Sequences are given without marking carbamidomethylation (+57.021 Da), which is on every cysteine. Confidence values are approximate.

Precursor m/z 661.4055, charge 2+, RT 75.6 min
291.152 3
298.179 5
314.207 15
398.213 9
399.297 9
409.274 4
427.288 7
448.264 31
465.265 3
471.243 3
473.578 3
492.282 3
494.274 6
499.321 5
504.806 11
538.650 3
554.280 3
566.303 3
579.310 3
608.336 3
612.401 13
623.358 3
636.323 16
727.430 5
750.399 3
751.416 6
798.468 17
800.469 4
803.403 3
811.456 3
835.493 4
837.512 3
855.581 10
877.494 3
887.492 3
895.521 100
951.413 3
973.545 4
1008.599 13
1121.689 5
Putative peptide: TVILPADLPAALK (prob. 99%)
Elemental formula: C62H108N14O17
Calculated mass: 1320.8017 Da
Mass error: -4.0 ppm
Backbone bonds with an ion: 7 of 12
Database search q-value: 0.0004
Residues the ladder does not order: T1-V2, P9-K13
Identified fragments: {"499.321": "y5", "612.401": "y6 +L", "727.430": "y7 +D", "798.468": "y8 +A", "895.521": "y9 +P", "448.264": "y9^2", "1008.599": "y10 +L", "504.806": "y10^2", "1121.689": "y11 +I", "314.207": "b3 +TVI", "427.288": "b4 +L", "409.274": "b4-H2O", "399.297": "a4"}

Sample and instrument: The peptides result from digestion with trypsin. Mass spectrometer: timsTOF Pro.